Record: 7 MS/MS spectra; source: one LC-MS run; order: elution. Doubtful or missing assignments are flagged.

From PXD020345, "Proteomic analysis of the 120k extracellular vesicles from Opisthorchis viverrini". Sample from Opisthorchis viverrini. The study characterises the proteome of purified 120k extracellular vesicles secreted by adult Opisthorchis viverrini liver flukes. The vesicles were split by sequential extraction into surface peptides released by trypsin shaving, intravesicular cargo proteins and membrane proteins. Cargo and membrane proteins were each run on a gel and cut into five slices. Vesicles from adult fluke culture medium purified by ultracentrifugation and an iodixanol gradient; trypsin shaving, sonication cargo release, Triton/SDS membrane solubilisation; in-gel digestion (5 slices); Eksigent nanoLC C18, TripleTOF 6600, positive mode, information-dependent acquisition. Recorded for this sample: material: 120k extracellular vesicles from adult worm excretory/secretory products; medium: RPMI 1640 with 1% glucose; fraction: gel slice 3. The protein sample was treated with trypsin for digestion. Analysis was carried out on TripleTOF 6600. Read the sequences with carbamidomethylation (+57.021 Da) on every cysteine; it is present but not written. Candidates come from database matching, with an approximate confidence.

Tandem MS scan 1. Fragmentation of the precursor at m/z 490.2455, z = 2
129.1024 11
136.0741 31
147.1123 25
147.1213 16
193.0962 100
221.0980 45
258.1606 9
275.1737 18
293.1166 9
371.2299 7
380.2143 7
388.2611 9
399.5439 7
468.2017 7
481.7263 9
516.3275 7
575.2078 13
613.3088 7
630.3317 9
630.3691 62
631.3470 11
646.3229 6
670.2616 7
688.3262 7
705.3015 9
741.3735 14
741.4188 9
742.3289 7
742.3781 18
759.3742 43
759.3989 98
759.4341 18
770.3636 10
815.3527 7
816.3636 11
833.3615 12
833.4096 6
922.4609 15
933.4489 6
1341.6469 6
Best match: GYENQLQK (confidence 0.99)
Modifications: none | From protein: SNF7 family protein (T265_09618, A0A074Z567)
Annotation:
129.1024,y1-H2O
136.0741,Y immonium
147.1123,y1
193.0962,a2
275.1737,y2
293.1166,YE internal
371.2299,y3-NH3
388.2611,y3
481.7263,precursor-NH3(2+)
575.2078,b5-NH3
630.3691,y5
742.3781,y6-NH3
759.3989,y6
815.3527,b7-H2O
816.3636,b7-NH3
922.4609,y7

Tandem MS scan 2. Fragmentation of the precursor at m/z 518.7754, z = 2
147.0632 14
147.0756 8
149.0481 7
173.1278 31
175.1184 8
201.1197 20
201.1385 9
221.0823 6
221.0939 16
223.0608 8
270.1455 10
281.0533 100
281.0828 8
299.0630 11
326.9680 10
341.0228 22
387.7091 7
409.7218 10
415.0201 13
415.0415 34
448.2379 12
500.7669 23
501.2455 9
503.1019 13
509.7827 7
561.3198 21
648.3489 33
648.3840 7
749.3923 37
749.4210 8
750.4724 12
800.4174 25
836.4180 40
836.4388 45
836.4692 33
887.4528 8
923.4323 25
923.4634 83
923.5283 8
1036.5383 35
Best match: ISSTSLCLR (confidence 0.99)
Modifications: only the fixed ones | From protein: PDZ/DHR/GLGF domain protein (X801_00420, A0A1S8XAD0)
Annotation:
173.1278,a2
175.1184,y1
201.1197,b2
270.1455,b3-H2O
448.2379,y3
561.3198,y4
648.3489,y5
749.3923,y6
836.4388,y7
923.4634,y8

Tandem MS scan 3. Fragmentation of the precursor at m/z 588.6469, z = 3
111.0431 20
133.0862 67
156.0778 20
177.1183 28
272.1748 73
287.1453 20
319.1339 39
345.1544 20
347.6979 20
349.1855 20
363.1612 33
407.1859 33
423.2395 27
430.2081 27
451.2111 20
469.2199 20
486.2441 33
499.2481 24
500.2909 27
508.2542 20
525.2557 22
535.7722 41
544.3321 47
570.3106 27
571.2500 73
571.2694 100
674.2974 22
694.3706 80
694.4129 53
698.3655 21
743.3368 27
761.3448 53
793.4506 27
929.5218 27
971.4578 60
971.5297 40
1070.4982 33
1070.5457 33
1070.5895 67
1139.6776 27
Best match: RSDSVESPLVPPIDPR (confidence 0.90)
Modifications: none | From protein: UBA domain-containing protein (T265_13348, A0A074ZQ66)
Annotation:
272.1748,y2
347.6979,y6(2+)
486.2441,b9(2+)
500.2909,y4
535.7722,b10(2+)
674.2974,b6
694.3706,y13-H2O(2+)
743.3368,b7-H2O
761.3448,b7
793.4506,y7
1070.5457,b10

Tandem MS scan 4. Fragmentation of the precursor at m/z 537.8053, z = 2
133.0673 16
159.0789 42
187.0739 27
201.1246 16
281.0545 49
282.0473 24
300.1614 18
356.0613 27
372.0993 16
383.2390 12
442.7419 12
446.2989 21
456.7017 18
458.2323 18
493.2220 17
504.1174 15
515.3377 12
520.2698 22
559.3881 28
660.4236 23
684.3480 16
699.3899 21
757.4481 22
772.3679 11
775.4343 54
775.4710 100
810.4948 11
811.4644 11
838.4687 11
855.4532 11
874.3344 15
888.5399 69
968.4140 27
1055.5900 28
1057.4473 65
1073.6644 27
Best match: DAIDTISVIK (confidence 0.99)
Modifications: none
Annotation:
159.0789,a2
187.0739,b2
300.1614,b3
446.2989,y4
559.3881,y5
660.4236,y6
757.4481,y7-H2O
775.4710,y7
888.5399,y8

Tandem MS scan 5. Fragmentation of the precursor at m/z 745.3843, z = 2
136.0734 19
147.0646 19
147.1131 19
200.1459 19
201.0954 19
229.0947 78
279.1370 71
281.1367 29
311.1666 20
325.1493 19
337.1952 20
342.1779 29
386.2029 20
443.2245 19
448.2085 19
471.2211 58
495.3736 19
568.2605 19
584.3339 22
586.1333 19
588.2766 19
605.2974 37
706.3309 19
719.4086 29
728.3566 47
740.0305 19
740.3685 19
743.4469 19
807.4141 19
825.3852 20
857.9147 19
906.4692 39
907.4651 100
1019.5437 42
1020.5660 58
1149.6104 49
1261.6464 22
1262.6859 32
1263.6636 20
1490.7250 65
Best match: NNLEISTLAQQMK (confidence 0.99)
Modifications: none | From protein: Uncharacterized protein (T265_16176, A0A074YTZ2)
Annotation:
147.1131,y1
201.0954,a2
229.0947,b2
325.1493,b3-NH3
342.1779,b3
443.2245,a4
471.2211,b4
588.2766,y5-NH3
605.2974,y5
906.4692,y8
1019.5437,y9

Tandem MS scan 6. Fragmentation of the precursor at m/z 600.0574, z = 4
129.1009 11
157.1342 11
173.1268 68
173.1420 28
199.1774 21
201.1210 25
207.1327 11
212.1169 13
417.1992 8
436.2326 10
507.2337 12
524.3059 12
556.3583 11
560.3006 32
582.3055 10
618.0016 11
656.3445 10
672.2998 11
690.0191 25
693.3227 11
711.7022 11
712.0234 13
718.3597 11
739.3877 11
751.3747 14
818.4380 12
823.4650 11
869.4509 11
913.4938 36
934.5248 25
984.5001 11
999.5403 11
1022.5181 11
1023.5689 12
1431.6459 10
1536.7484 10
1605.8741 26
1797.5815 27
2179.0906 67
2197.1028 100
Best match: SLETDVM(ox)KETKPPYETLLMR (confidence 0.90)
Modifications: oxidation on M7
Annotation:
173.1268,a2
201.1210,b2
560.3006,y9(2+)
618.0016,y15(3+)
656.3445,y16(3+)
690.0191,y17(3+)
739.3877,y12(2+)
1022.5181,y8
1605.8741,y13
2179.0906,y18-H2O
2197.1028,y18

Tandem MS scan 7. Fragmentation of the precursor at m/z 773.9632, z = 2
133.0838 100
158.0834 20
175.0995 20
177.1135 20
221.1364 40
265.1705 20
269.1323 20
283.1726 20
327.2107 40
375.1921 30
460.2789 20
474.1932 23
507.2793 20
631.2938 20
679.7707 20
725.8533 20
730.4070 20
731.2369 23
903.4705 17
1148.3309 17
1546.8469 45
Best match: none found